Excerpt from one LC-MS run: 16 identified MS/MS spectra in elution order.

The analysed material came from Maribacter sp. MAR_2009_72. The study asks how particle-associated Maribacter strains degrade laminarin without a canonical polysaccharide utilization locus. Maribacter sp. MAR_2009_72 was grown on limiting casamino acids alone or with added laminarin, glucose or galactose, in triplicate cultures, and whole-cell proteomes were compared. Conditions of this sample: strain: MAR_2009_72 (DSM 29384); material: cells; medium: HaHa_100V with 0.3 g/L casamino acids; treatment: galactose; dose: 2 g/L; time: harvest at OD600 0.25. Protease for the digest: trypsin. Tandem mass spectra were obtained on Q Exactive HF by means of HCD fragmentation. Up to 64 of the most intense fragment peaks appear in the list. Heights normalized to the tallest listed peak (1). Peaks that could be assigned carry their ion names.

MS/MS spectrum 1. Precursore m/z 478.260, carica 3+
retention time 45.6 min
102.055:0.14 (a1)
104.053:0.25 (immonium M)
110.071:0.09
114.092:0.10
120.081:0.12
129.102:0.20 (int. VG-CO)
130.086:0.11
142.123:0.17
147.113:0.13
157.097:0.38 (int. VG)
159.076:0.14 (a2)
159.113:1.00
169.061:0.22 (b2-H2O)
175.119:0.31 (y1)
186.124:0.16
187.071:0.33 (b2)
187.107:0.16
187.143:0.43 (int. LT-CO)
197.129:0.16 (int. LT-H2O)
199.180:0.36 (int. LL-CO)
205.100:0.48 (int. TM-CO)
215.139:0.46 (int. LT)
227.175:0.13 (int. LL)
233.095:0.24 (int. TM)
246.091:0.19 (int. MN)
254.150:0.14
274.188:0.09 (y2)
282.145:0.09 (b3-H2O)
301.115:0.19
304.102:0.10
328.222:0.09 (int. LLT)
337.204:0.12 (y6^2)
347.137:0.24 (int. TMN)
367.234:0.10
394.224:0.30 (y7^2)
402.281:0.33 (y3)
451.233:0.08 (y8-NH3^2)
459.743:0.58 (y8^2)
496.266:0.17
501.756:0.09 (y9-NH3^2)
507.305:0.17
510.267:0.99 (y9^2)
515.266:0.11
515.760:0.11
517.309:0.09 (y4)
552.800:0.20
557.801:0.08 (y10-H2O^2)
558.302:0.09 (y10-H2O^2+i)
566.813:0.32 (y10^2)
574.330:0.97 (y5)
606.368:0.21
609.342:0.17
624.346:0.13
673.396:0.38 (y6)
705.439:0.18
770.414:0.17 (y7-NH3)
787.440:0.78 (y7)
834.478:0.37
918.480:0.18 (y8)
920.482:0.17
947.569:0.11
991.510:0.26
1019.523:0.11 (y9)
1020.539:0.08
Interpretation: EGLLTMNVGDKVR with an M+1 precursor, probability 0.99
PTMs: none
Backbone bonds with an ion: 11 of 12

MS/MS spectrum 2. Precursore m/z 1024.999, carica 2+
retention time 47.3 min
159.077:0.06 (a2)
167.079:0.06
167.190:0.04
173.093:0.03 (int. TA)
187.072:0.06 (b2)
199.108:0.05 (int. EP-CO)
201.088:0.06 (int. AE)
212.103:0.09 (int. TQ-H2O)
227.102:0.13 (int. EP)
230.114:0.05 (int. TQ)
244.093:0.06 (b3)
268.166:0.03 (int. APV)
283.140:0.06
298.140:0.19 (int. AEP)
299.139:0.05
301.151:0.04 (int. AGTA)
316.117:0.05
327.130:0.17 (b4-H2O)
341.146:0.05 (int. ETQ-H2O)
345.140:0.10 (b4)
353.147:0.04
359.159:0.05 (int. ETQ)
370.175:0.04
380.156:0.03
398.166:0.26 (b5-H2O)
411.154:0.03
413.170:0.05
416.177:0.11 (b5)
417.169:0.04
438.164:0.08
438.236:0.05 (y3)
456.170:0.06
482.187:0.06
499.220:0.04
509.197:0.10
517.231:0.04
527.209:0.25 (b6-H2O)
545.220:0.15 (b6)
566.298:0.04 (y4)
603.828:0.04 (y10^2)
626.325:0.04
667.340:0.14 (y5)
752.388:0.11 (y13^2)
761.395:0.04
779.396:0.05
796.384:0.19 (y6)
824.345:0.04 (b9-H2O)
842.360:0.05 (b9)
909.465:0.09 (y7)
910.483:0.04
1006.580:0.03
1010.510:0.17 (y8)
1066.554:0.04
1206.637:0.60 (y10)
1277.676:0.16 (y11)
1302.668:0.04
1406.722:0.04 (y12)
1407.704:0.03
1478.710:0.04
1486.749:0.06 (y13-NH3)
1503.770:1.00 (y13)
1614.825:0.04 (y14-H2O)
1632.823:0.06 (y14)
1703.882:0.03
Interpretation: DAGTAEPEAPVTIETQYQK with an M+1 precursor, probability 0.99
PTMs: none
Backbone bonds with an ion: 14 of 18

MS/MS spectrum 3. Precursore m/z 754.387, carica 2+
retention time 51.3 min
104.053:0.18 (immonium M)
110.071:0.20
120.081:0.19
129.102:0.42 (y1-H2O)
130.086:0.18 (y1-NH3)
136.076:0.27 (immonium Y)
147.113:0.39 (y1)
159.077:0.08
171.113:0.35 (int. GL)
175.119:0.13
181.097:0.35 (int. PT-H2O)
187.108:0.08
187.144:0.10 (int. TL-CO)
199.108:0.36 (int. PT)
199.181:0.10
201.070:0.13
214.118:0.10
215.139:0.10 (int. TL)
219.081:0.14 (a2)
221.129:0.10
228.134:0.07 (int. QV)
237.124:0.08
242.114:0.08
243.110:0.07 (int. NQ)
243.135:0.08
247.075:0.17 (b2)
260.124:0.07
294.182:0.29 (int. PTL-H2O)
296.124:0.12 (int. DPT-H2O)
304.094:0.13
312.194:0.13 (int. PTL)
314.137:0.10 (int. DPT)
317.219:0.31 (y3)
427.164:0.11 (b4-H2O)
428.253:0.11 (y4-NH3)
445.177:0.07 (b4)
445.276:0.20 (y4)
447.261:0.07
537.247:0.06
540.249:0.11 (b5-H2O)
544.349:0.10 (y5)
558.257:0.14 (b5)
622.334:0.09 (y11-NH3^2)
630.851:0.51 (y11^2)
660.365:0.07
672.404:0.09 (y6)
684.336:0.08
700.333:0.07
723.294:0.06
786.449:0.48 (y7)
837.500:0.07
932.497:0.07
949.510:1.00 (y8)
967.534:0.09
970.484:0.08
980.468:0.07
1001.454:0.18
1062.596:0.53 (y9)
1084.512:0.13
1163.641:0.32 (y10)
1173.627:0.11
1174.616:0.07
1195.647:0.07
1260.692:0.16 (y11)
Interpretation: MDPTLYNQVQGLK with an M+1 precursor, probability 0.99
PTMs: none
Backbone bonds with an ion: 10 of 12

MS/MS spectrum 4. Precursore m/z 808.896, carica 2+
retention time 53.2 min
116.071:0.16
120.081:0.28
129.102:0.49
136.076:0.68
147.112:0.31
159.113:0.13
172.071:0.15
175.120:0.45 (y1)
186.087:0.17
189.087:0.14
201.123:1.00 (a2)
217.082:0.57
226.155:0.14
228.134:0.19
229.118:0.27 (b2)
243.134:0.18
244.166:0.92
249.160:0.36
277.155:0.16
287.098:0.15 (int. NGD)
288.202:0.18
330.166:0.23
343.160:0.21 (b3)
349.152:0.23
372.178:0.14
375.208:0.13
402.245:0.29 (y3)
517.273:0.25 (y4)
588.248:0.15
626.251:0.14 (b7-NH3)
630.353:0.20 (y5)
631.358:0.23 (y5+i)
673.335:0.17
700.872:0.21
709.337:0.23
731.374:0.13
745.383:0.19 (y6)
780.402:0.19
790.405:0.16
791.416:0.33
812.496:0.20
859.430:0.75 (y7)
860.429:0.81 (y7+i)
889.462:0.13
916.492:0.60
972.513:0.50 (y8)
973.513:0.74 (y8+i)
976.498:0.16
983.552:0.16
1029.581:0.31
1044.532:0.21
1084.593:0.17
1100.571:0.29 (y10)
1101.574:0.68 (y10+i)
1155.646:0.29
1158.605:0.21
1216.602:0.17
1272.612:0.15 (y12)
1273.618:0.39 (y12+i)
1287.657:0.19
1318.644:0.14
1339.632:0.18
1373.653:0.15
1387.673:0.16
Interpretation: DINGDGAINDLDQVR with an M+2 precursor, probability 0.98
PTMs: none
Backbone bonds with an ion: 10 of 14

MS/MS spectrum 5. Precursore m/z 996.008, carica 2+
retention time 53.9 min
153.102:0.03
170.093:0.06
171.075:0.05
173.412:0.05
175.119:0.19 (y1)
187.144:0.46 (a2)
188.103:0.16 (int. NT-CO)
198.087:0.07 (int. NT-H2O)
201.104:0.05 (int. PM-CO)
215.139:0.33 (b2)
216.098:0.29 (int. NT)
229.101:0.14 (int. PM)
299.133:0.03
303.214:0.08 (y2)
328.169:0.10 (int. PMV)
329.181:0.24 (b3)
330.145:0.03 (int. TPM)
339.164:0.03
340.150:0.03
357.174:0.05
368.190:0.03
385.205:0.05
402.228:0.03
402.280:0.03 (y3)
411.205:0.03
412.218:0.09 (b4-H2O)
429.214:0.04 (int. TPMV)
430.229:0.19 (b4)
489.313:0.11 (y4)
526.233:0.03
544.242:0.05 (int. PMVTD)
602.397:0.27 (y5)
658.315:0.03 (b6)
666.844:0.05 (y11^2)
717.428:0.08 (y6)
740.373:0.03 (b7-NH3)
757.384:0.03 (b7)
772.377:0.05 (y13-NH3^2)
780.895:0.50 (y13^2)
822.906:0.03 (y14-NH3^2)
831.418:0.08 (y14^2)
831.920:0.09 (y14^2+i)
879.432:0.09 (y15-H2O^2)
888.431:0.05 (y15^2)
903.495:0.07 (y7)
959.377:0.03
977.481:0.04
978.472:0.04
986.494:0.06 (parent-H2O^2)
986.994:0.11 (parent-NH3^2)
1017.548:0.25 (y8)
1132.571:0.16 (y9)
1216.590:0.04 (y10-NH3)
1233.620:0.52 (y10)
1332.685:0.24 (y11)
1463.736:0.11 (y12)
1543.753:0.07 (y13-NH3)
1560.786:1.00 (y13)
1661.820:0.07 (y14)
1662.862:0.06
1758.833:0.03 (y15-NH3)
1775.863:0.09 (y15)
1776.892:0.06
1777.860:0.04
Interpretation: TINTPMVTDNWDLSVKR with an M+1 precursor, probability 0.99
PTMs: none
Backbone bonds with an ion: 15 of 16

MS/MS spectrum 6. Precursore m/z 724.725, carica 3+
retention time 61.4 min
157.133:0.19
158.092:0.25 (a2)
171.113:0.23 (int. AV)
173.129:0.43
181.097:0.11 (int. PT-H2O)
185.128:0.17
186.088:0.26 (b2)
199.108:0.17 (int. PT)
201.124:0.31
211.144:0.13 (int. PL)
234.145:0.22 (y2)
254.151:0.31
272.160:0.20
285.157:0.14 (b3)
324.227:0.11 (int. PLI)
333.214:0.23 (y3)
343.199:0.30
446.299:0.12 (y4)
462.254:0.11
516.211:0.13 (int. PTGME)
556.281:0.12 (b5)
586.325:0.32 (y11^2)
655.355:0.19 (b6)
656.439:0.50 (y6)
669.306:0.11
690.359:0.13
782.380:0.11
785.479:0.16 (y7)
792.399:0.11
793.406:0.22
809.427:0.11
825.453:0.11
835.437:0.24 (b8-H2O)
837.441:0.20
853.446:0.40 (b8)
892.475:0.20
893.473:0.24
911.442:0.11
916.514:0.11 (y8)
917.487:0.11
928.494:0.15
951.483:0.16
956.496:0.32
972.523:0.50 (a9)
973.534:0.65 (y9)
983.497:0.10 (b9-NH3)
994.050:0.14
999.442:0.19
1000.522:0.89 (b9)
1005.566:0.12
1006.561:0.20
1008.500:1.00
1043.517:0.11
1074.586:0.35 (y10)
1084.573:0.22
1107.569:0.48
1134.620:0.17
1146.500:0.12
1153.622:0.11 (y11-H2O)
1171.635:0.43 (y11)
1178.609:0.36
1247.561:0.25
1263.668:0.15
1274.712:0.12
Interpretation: NAVDRVPTFPTGMEPLIVSK with an M+1 precursor, probability 0.99
PTMs: none
Backbone bonds with an ion: 14 of 19

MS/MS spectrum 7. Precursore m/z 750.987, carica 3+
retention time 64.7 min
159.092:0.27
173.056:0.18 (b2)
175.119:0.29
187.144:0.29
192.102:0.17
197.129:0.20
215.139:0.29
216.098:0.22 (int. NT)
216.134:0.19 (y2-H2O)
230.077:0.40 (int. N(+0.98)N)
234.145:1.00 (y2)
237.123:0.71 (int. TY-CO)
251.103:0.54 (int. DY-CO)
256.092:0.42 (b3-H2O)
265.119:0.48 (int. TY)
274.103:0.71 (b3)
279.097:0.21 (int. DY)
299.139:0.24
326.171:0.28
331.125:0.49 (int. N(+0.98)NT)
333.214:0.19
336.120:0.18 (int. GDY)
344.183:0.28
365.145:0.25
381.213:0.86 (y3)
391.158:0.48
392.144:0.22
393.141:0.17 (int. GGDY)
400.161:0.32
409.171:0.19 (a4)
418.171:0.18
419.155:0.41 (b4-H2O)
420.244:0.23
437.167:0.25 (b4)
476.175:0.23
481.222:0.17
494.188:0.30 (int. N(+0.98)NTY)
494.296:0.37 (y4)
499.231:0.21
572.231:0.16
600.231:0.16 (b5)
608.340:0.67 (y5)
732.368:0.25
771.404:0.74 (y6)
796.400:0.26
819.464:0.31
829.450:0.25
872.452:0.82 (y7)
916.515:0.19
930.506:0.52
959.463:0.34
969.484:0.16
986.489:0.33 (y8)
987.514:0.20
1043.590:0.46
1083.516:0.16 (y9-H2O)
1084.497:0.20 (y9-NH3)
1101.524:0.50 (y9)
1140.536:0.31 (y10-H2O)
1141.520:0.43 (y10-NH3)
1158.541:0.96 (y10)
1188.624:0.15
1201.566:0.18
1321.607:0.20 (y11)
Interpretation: GDTYYTGGDYGN(+0.98)NTYNLFSK, probability 0.85 or GDTYYTGGDYGNN(+0.98)TYNLFSK, probability 0.15
The site of the modification is ambiguous.
PTMs: deamidation on N12
Backbone bonds with an ion: 14 of 19

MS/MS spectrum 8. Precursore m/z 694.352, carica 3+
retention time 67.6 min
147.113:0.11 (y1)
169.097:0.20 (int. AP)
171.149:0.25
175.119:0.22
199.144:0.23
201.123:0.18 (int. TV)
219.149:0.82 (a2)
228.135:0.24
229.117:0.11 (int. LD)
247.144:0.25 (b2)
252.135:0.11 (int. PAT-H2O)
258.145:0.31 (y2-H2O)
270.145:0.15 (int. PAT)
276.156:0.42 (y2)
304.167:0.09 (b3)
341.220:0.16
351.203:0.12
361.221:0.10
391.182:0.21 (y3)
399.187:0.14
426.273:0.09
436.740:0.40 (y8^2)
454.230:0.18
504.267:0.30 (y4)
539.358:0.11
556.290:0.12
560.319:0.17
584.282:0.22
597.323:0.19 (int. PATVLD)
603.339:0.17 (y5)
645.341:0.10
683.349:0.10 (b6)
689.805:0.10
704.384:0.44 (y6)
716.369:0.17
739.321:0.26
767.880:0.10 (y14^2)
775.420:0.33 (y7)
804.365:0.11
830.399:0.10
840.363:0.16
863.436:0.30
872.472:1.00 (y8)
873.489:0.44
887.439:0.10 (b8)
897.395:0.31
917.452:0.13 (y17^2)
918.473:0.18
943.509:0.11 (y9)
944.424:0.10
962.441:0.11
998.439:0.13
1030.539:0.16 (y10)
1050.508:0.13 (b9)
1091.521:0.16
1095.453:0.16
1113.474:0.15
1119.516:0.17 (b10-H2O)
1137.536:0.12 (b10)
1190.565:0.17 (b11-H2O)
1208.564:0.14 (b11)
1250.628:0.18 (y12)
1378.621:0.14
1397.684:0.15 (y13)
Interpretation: VFGLEHFGYSAPATVLDEK with an M+1 precursor, probability 0.99
PTMs: none
Backbone bonds with an ion: 16 of 18

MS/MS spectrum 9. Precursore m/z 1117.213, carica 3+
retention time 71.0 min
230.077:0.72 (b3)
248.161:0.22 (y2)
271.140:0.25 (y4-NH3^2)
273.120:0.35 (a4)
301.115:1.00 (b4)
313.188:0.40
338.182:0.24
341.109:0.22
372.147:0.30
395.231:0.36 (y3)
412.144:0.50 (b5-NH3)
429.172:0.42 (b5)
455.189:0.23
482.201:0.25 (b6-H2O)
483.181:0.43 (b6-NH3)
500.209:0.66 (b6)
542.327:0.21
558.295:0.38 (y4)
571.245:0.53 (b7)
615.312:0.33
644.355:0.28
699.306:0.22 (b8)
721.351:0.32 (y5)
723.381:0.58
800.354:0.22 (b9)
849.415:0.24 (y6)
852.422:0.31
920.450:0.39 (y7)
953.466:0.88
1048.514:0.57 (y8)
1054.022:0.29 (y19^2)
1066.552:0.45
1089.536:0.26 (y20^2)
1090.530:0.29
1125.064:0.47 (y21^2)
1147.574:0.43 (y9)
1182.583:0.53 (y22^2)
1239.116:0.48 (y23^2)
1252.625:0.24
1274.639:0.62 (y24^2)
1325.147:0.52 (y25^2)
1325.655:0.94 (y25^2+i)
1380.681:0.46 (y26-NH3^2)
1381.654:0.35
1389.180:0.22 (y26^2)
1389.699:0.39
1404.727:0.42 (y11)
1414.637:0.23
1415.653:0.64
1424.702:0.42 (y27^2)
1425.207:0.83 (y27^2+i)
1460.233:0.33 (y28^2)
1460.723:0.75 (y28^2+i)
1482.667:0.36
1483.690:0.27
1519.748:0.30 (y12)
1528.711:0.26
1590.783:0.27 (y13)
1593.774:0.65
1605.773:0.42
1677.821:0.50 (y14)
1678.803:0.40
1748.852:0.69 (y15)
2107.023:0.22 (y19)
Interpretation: GGDAQAAQTAIDAASGTIASADEKVQAQYYFTK with an M+2 precursor, probability 0.99
PTMs: none
Backbone bonds with an ion: 25 of 32

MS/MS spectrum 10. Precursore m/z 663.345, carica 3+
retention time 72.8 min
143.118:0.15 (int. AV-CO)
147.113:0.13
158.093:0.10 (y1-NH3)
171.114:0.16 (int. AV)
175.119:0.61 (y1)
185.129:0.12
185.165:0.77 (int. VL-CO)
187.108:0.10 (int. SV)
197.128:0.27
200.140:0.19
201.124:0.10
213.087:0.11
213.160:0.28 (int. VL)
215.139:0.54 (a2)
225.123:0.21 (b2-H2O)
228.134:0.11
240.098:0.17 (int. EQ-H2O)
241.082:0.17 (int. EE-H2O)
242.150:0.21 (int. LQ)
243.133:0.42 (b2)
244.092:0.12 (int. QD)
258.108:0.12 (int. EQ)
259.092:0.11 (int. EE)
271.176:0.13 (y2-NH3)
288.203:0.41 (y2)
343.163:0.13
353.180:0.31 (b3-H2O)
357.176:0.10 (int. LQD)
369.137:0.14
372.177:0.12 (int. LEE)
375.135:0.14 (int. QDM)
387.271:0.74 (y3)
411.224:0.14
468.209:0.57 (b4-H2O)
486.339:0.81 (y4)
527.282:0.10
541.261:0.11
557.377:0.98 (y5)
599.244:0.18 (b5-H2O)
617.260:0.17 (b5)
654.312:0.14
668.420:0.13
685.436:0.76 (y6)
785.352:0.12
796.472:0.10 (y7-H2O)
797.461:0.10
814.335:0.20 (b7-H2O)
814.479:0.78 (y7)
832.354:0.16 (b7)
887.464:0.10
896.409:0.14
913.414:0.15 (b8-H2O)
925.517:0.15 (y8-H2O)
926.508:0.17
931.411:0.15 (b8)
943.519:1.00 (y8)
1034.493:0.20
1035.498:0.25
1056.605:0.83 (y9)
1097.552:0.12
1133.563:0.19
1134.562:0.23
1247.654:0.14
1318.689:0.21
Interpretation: ELQDMQSVLEEQAVVLR with an M+1 precursor, probability 0.99
PTMs: none
Backbone bonds with an ion: 12 of 16

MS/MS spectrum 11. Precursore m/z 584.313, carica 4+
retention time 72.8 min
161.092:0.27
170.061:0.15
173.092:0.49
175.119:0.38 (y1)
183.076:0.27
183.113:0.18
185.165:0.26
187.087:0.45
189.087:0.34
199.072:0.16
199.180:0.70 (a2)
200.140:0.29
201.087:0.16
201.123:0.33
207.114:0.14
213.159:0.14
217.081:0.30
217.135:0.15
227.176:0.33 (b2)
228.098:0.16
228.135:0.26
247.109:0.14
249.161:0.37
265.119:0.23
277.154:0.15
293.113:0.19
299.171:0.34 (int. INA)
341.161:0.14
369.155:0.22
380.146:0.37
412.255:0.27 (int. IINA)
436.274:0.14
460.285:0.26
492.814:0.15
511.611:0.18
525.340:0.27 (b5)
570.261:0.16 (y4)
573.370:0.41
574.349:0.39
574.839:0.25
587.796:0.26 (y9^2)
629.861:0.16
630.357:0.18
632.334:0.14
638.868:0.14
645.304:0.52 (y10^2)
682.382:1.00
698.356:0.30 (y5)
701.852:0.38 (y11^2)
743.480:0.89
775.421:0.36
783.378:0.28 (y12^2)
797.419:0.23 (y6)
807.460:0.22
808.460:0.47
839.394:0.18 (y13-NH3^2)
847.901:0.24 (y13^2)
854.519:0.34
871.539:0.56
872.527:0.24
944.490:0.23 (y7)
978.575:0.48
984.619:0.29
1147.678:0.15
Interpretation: IIINALEYLDTEFVKEHER with an M+2 precursor, probability 0.99
PTMs: none
Backbone bonds with an ion: 12 of 18

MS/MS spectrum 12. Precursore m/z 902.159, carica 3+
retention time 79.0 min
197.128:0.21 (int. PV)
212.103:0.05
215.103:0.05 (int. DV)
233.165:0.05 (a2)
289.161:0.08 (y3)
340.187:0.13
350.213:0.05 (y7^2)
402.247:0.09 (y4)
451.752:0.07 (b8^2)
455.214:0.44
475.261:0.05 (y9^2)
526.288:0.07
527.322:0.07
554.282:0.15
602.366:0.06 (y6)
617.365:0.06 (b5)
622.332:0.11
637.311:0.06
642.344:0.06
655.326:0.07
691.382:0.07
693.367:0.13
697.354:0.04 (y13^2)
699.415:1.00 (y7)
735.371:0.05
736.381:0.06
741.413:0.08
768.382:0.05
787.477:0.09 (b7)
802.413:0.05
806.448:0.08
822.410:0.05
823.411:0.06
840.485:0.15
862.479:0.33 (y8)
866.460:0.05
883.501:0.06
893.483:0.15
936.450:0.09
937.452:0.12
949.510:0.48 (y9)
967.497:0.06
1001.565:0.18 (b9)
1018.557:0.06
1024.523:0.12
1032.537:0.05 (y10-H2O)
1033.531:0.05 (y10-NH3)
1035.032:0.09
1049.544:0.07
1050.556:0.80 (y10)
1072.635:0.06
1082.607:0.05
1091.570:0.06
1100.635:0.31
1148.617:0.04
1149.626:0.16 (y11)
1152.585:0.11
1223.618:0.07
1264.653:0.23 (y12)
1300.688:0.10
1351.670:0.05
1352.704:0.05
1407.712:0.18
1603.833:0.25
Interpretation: FIKDLGIDVIPVEDVTSYPSILGGR with an M+1 precursor, probability 0.99
PTMs: none
Backbone bonds with an ion: 14 of 24

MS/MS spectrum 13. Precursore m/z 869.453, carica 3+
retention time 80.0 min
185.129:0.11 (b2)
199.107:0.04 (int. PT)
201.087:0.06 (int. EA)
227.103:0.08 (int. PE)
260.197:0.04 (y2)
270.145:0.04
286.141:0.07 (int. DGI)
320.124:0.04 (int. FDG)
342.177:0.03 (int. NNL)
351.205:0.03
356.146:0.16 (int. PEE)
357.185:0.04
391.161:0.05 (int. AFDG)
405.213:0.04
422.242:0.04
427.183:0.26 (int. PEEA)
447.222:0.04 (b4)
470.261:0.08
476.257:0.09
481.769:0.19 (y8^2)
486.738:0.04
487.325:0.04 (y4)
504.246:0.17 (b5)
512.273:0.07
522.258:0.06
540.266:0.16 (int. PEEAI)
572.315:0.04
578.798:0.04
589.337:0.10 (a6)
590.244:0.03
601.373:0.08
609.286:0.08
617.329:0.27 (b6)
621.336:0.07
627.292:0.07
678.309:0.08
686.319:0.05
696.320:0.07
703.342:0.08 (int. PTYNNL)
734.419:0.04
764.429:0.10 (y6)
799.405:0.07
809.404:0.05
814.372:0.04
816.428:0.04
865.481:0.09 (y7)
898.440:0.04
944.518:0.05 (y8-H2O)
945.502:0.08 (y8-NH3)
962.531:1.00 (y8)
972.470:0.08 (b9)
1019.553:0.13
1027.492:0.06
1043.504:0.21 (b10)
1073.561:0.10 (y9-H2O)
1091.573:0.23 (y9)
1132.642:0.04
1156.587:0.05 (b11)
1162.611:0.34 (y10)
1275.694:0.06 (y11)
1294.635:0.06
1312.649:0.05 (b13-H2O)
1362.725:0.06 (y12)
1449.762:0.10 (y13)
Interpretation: IAFDGIPEEAISSLAEPTYNNLLK with an M+1 precursor, probability 0.99
PTMs: none
Backbone bonds with an ion: 16 of 23

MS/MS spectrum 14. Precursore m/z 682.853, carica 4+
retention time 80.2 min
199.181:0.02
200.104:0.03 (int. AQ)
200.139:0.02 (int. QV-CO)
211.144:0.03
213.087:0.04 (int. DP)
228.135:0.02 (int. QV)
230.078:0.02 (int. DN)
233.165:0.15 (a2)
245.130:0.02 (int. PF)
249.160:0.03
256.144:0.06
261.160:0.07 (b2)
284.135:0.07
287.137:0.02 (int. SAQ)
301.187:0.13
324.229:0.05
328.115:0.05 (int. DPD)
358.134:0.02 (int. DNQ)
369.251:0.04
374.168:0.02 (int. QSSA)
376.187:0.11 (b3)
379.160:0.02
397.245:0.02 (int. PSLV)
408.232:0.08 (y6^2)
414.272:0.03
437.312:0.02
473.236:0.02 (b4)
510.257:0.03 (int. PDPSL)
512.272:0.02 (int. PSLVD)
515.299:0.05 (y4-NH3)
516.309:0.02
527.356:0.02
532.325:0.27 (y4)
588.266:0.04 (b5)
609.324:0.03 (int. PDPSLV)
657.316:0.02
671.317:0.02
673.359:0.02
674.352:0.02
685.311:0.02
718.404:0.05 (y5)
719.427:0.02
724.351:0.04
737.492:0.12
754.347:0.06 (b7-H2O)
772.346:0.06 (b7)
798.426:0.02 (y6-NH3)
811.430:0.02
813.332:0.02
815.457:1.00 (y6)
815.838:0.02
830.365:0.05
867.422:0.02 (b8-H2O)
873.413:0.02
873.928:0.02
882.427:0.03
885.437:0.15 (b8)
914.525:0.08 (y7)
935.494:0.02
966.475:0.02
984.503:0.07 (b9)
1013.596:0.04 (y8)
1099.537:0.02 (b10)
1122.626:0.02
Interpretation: FIDPDPSLVDNQSSAQVVPWPFIR with an M+1 precursor, probability 0.98
PTMs: none
Backbone bonds with an ion: 13 of 23

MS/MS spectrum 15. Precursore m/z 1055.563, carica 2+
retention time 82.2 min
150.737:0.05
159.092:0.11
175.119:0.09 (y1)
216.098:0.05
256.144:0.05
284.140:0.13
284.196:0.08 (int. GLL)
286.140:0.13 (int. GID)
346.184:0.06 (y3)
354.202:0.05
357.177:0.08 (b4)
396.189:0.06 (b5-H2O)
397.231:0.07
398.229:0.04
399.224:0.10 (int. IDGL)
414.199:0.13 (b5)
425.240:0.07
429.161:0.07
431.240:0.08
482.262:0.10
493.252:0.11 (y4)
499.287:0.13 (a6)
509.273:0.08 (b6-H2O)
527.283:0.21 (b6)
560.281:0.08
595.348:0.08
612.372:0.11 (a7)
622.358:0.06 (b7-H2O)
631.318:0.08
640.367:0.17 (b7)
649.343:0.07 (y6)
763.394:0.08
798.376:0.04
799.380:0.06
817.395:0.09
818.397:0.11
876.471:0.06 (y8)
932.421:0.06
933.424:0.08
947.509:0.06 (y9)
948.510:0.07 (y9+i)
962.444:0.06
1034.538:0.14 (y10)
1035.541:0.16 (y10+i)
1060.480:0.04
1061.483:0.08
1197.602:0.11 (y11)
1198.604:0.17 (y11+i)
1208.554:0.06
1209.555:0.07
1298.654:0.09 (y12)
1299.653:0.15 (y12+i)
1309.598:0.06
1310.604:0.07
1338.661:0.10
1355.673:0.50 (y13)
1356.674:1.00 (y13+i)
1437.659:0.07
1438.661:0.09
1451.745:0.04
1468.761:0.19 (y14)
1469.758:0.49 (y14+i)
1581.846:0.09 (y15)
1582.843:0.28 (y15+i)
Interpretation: AGIDGLLIGTYSALNGVFGNR with an M+2 precursor, probability 0.99
PTMs: none
Backbone bonds with an ion: 14 of 20

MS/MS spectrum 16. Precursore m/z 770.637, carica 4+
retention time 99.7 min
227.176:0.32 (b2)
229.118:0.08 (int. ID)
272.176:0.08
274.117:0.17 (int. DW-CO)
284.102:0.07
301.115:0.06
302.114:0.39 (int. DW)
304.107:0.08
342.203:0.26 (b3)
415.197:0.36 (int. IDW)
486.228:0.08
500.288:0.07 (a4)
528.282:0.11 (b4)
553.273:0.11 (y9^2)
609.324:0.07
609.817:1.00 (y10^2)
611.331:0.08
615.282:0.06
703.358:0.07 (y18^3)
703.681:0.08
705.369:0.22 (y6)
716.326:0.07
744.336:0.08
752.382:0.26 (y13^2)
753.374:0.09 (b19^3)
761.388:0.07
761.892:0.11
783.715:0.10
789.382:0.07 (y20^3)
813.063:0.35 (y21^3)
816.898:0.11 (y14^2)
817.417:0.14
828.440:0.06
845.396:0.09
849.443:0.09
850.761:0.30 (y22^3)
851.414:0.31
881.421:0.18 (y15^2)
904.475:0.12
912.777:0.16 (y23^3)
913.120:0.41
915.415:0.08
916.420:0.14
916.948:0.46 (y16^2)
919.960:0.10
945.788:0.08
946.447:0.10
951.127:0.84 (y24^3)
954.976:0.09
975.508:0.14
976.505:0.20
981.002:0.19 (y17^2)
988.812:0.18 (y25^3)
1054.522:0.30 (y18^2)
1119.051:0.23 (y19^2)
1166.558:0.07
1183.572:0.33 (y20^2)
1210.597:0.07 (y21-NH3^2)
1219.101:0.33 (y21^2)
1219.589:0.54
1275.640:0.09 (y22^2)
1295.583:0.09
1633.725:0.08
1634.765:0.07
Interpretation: IIDWLAEEFKAEEGLDLREDSMALQR with an M+2 precursor, probability 0.99
PTMs: none
Backbone bonds with an ion: 17 of 25